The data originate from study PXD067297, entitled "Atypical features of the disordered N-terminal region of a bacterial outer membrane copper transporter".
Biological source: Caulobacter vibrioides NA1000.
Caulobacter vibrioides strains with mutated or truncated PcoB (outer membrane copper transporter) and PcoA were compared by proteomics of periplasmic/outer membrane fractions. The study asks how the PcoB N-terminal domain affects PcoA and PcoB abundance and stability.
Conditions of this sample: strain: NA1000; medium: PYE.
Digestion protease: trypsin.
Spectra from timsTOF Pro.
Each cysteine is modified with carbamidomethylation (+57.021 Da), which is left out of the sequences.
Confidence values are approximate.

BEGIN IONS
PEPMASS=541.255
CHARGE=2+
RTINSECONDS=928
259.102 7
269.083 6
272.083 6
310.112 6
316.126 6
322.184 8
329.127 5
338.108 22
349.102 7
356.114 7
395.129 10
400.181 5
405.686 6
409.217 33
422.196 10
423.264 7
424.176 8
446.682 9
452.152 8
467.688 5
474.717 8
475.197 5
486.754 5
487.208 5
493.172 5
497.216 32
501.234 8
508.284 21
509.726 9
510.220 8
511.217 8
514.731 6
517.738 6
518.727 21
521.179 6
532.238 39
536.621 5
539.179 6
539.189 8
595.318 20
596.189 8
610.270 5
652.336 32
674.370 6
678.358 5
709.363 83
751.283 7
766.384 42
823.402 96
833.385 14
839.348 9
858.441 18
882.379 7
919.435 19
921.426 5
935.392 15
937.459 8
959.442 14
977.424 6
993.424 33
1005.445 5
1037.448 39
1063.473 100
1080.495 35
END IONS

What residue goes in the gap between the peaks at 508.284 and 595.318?
They sit 87.034 apart, and that matches serine (S) (residue mass 87.032).

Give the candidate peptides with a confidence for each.
SGNGGGGSVSFR
P(correct): 99%
Alternative assignments: nothing close

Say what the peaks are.
259.102 = b3; 316.126 = b4; 322.184 = y2; 356.114 = b5-NH3; 409.217 = y3; 508.284 = y4; 595.318 = y5; 652.336 = y6; 709.363 = y7; 766.384 = y8; 823.402 = y9; 919.435 = y10-H2O; 977.424 = y11-NH3

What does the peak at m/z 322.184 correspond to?
Assignment for m/z 322.184: y2, i.e. the last 2 residues (FR), charge 1+.

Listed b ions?
b3 and b4.

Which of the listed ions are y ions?
y2, y3, y4, y5, y6, y7, y8 and y9.

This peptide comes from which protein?
GTPase Obg/CgtA (cgtA, B8GYI7), residues 13 to 24.